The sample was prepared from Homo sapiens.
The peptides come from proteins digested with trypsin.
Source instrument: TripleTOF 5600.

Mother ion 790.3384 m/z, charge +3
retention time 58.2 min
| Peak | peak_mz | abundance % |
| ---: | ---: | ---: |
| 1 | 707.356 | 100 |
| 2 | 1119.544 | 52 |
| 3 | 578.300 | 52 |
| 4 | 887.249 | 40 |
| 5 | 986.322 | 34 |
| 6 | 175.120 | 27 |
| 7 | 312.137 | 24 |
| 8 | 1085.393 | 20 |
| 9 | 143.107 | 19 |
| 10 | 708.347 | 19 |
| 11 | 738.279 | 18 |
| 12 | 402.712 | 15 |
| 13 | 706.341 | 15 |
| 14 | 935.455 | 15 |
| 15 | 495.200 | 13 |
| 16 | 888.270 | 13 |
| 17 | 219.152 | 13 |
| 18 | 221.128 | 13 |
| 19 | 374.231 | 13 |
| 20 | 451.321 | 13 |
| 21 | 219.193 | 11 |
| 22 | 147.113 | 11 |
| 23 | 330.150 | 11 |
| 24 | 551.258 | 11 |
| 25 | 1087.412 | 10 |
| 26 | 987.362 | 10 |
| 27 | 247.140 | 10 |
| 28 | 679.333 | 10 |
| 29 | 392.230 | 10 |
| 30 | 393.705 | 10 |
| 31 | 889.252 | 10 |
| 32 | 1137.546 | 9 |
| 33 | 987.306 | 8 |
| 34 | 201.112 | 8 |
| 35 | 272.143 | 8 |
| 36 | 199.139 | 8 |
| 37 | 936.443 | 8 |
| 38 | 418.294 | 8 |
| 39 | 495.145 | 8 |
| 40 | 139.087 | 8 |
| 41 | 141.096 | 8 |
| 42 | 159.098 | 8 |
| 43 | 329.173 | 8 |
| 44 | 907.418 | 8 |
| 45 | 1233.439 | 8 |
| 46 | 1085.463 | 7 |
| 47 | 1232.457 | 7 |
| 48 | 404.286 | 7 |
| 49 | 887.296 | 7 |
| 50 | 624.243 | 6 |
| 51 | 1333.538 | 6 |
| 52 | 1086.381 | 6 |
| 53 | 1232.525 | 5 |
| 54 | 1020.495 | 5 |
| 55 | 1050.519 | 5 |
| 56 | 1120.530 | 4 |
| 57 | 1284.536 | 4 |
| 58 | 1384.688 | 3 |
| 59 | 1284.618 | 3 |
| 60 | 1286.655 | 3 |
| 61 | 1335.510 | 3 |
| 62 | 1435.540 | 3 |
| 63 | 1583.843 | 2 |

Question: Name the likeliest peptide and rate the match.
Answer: {"[iTRAQ8plex]-SADEPMTTFVVC[Methylthio]NEC[Methylthio]GNR": "99%"}

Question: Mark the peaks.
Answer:
175.120: y1
312.137: internal-PMT-H2O
330.150: internal-PMT
578.300: b3
707.356: b4
738.279: y6
887.249: y7
935.455: b6
986.322: y8
1085.393: y9
1119.544: b8-H2O
1137.546: b8
1232.457: y10
1284.618: b9
1333.538: y11

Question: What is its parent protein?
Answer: Transcription elongation factor A protein 1 (TCEA1, P23193), residues 280 to 297.